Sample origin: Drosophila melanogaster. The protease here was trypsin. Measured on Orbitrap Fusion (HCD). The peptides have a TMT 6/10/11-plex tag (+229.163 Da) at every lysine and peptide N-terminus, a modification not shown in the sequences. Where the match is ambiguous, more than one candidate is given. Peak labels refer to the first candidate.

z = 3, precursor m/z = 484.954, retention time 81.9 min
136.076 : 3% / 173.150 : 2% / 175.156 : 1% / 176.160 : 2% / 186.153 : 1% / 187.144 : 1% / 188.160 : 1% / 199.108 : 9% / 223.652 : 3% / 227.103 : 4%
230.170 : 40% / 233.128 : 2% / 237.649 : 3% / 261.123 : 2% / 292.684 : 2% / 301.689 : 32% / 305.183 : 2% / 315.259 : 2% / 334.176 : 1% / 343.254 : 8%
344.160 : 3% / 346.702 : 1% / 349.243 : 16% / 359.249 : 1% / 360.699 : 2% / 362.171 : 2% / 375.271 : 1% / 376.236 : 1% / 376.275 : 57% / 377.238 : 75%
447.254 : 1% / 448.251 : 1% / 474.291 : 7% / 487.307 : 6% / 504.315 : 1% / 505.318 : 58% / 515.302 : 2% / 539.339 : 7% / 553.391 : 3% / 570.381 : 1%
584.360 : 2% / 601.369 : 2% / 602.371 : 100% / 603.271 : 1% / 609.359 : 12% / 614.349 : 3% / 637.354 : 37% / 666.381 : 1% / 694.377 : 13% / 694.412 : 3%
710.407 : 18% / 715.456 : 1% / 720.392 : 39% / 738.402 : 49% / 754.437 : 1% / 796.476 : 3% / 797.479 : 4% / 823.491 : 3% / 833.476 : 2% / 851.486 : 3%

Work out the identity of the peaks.
376.275: y1 +K, 505.318: y2 +E, 602.371: y3 +P, 301.689: y3++, 715.456: y4 +I, 377.238: b1 +F, 474.291: b2 +P, 637.354: b3 +Y, 738.402: b4 +T, 851.486: b5 +I, 359.249: y1-NH3, 487.307: y2-H2O, 584.360: y3-H2O, 292.684: y3-H2O++, 720.392: b4-H2O, 833.476: b5-H2O, 349.243: a1, 609.359: a3, 710.407: a4, 823.491: a5, 199.108: internal-PE-CO, 227.103: internal-PE, 233.128: internal-PY-CO, 261.123: internal-PY, 344.160: internal-PYT-H2O, 362.171: internal-PYT, 136.076: imm(Y), 230.170: whole tag

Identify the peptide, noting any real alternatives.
{"FPYTIPEK": "99%"}

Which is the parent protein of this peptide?
Leucine-rich PPR motif-containing protein, mitochondrial (bsf, Q9VJ86), residues 1369 to 1376.